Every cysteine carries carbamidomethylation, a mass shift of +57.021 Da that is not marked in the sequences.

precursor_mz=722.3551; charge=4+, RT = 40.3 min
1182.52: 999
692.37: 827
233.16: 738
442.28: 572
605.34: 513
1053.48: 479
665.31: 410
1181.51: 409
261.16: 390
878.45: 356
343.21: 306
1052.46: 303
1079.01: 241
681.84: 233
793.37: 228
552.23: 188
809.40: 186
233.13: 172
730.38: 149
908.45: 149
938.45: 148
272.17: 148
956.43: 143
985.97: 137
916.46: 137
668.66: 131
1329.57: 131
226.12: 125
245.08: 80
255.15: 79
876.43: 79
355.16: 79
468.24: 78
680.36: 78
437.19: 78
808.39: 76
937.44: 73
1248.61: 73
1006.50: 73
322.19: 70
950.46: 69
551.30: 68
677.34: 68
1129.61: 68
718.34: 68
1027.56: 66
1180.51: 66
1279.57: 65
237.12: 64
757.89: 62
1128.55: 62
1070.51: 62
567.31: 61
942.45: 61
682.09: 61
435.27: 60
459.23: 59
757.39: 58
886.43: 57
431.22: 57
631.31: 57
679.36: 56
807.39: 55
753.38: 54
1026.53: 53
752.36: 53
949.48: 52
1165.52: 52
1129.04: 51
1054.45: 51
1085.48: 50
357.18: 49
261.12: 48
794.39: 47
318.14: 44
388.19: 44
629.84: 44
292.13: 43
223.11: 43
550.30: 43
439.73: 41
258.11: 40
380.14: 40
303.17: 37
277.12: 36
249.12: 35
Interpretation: YPGAELVWAQEEHKNQGAWSYVAPR (confidence 99%)
Mods: none
Formula: C132H188N36O38
Theoretical neutral mass: 2885.3885 Da
Intensity explained: 41%
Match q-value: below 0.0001
Protein: 2-oxoglutarate dehydrogenase complex component E1 (NEZAVI_LOCUS188, A0A9P0DYT7)
Residues: 963-987
Neutral mass: 2885.391 Da
Residues whose order the peaks leave open: A4-L6, H13-K14, N15-Q16, P24-R25
Labelled peaks: 692.37 = y6, 442.28 = y4, 605.34 = y5, 878.45 = y7, 343.21 = y3, 1079.01 = y18 2+, 233.13 = a2, 730.38 = b7, 908.45 = y24 3+, 272.17 = y2, 985.97 = y17 2+, 916.46 = b8, 226.12 = internal-PGA, 255.15 = y2-NH3, 355.16 = internal-PGAE, 468.24 = internal-PGAEL, 1248.61 = y11, 1006.50 = y9, 950.46 = y16 2+, 757.89 = y13 2+ M+1, 1128.55 = y19 2+, 1070.51 = y18-NH3 2+, 567.31 = internal-PGAELV, 757.39 = y13 2+, 886.43 = y15 2+, 431.22 = y7-NH3 2+, 631.31 = b6, 949.48 = y8, 261.12 = b2, 318.14 = b3, 439.73 = y7 2+, 258.11 = internal-GAE, 303.17 = y5 2+
Probable co-eluting peptide: LFEDEEQDLFR (2+), giving 261.16 = b2, 322.19 = y2, 435.27 = y3, 550.30 = y4, 807.39 = y6, 1180.51 = y9

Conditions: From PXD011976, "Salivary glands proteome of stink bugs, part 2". Source organism: Nezara viridula. Proteins were subjected to digestion with trypsin. Recorded on Q Exactive Plus.